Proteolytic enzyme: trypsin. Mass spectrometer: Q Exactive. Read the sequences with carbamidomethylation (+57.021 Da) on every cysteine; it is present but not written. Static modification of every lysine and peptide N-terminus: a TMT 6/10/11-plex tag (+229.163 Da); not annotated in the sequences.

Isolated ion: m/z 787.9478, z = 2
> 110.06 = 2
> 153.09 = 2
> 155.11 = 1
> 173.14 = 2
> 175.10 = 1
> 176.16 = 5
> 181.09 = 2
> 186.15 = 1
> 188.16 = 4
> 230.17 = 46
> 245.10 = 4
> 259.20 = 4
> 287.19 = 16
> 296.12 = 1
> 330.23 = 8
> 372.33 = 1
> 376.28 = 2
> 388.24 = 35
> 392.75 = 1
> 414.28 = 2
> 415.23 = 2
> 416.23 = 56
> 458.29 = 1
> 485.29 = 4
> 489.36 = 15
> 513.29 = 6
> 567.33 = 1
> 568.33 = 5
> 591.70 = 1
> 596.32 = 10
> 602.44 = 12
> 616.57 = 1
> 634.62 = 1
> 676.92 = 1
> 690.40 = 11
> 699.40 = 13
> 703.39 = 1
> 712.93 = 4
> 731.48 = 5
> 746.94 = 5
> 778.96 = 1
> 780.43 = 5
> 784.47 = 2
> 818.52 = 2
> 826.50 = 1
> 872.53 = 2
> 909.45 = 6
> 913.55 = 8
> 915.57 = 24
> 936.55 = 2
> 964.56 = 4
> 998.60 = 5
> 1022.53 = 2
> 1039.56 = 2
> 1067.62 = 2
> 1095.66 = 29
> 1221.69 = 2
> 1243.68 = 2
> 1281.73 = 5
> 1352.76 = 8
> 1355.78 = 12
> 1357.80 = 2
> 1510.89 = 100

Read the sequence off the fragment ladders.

A neutral mass of 1573.881 Da follows from the precursor at m/z 787.9478 with charge 2+.

Reading from the C-terminal end, the y series starts at water plus a proton (19.018):
y2 489.36: +470.34 = possibly K(+229.16) + L/I (order not shown)
y3 602.44: +113.08 = L/I
y4 731.48: +129.04 = E
y5 818.52: +87.04 = S
y6 915.57: +97.05 = P
Spacing between the final y ion and MH+: 659.32 = a stretch of undetermined residues

b series, read from the N-terminus, beginning at a proton (1.007):
b1 287.19: +286.18 = G with the terminal +229.16
b2 416.23: +129.04 = E
b3 513.29: +97.06 = P

Between the cleavages of b 513.29 and y 915.57, by the precursor mass: 147.04 = M(+15.99)

So far the sequence reads GEPM[Oxidation]PSEL(470.34 Da), with masses in place of the unread parts. Leu and Ile weigh the same, so both are written L.

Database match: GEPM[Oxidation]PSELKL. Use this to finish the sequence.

- K[TMT6plex]L: calculated 470.342, observed 470.34
The whole peptide comes to 1573.879 Da, against 1573.881 measured.

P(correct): 0.99
Labelled peaks: tag ion = 230.17, a1+ = 259.20, b1+ = 287.19, a2+ = 388.24, b2+ = 416.23, y6++ = 458.29, a3+ = 485.29, y2+ = 489.36, b3+ = 513.29, b4-CH4SO+ = 596.32, y3+ = 602.44, y4+ = 731.48, int PSELK = 784.47, y5+ = 818.52, b7-CH4SO+ = 909.45, y6+ = 915.57, y7-CH4SO+ = 998.60, b8-CH4SO+ = 1022.53, y8-CH4SO+ = 1095.66